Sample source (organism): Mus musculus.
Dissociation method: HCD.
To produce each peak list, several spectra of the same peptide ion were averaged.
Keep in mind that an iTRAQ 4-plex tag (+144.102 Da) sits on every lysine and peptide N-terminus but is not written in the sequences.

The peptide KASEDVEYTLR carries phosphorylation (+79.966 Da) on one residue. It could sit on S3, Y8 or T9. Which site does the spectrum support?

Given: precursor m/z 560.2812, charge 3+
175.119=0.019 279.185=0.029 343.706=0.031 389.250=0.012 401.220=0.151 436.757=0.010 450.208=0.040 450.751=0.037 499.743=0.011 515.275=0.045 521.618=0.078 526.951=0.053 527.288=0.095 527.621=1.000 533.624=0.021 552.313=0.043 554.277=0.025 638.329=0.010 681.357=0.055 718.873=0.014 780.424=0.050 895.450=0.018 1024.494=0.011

KAS[+79.9663]EDVEYTLR, with S3 as the site. Placement on S3 fits y(4) at 552.313, y(5) at 681.357 and y(6) at 780.424; placement on Y8 does not. Modification at S3 explains y(4) at 552.313, y(5) at 681.357 and y(6) at 780.424; modification at T9 does not.

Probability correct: 99%
Peak annotations: 175.119 is y(1); 279.185 is b(3)-H3PO4++; 343.706 is b(4)-H3PO4++; 389.250 is y(3); 401.220 is b(5)-H3PO4++; 450.208 is b(5)++; 450.751 is b(6)-H3PO4++; 499.743 is b(6)++; 515.275 is b(7)-H3PO4++; 527.621 is precursor-H3PO4+++; 552.313 is y(4); 554.277 is precursor-H2O+++; 681.357 is y(5); 780.424 is y(6); 895.450 is y(7); 1024.494 is y(8)